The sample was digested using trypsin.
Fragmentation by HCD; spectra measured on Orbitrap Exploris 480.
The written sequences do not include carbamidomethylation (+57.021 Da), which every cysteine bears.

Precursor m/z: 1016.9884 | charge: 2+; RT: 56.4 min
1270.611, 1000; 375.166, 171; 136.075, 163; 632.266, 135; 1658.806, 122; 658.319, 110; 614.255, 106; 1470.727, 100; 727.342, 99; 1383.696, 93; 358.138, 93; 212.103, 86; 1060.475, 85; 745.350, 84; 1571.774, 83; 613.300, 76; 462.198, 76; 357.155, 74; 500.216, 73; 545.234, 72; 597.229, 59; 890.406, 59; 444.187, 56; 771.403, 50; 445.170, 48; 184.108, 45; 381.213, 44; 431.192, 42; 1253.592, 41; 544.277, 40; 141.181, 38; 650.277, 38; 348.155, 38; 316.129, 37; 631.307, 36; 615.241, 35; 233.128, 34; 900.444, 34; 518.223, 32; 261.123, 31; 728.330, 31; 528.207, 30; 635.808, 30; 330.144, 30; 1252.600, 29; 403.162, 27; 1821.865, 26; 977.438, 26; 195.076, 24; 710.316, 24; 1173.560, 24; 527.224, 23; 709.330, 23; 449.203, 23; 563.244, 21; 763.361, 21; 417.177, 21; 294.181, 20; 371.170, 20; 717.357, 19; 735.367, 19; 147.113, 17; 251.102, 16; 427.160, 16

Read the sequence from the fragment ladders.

The precursor m/z of 1016.9884 at charge 2+ translates to a neutral mass of 2031.962 Da.

y ions read from the C-terminal end; the starting point is water plus a proton (19.018):
y1 147.113: +128.095 = K
y2 294.181: +147.068 = F
y3 381.213: +87.032 = S
y4 544.277: +163.064 = Y
y5 658.319: +114.042 = N
y6 771.403: +113.084 = L/I
y7 900.444: +129.041 = E
y8 1060.475: +160.031 = C(+57.02)
y9 1173.560: +113.085 = L/I
y10 1270.611: +97.051 = P
y11 1383.696: +113.085 = L/I
y12 1470.727: +87.031 = S
y13 1571.774: +101.047 = T
y14 1658.806: +87.032 = S
y15 1821.865: +163.059 = Y
Delta mass, final y ion to intact peptide (MH+): 211.10 = a gap, perhaps N + P

Starting from a proton (1.007), the b series reads from the N-terminus:
b2 212.103: +211.096 = a gap, perhaps N + P
b3 375.166: +163.063 = Y
b4 462.198: +87.032 = S
b5 563.244: +101.046 = T
b6 650.277: +87.033 = S
b7 763.361: +113.084 = L/I

Together the steps give <211.096>YSTSLPLCELNYSFK, with each open stretch written as its mass. I and L are not distinguished.

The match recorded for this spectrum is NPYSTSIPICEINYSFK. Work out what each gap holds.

NP weighs 211.096, for the gap of 211.096.
Its calculated mass is 2031.961 Da, and the precursor gives 2031.962.

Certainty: very strong
Identified fragments: y10 1270.611 | b3 375.166 | immonium Y 136.075 | b6-H2O 632.266 | y14 1658.806 | y5 658.319 | y12 1470.727 | internal PICEIN 727.342 | y11 1383.696 | b3-NH3 358.138 | b2 212.103 | y8 1060.475 | b7-H2O 745.350 | y13 1571.774 | internal PICEI 613.300 | b4 462.198 | b3-H2O 357.155 | internal PICE 500.216 | b5-H2O 545.234 | b4-H2O 444.187 | y6 771.403 | b4-NH3 445.170 | a2 184.108 | y3 381.213 | y10-NH3 1253.592 | y4 544.277 | b6 650.277 | internal PYS 348.155 | internal PY-CO 233.128 | y7 900.444 | internal PY 261.123 | y10²⁺ 635.808 | internal PYS-H2O 330.144 | y10-H2O 1252.600 | internal ICE 403.162 | y15 1821.865 | b2-NH3 195.076 | y9 1173.560 | internal PYST 449.203 | b5 563.244 | b7 763.361 | y2 294.181 | a7 735.367 | y1 147.113 | internal YS 251.102